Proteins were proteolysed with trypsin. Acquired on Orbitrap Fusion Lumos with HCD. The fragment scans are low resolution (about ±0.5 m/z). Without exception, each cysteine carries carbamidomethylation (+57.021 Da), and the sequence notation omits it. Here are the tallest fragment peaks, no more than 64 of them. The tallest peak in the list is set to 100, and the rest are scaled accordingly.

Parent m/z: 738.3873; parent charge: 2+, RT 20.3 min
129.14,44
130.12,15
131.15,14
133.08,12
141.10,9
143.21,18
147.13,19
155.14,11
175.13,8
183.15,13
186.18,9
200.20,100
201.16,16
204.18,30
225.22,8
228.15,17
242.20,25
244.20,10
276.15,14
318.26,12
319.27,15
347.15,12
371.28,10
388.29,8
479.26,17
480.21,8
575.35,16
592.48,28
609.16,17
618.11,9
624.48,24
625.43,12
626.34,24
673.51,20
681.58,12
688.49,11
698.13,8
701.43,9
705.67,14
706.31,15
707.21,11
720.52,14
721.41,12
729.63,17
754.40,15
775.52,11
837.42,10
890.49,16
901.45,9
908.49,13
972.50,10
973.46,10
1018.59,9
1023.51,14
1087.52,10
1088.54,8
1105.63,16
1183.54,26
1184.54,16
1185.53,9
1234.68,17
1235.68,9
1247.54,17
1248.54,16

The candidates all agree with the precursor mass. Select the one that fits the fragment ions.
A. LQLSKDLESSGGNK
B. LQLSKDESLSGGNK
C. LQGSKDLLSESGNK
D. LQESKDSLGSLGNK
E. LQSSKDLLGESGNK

Selected: D, LQESKDSLGSLGNK. Matched b and y ions: 6 for A, 8 for B, 7 for C, 17 for D and 6 for E.

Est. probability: 99%
Interpreted peaks:
mz,ion
147.13,y1
318.26,y3
575.35,y6
688.49,y7
775.52,y8
388.29,y8++
890.49,y9
1018.59,y10
1105.63,y11
1234.68,y12
242.20,b2
371.28,b3
701.43,b6
901.45,b8
129.14,y1-H2O
244.20,y2-NH3
225.22,b2-NH3
729.63,prec-H2O++
1235.68,y12 M+1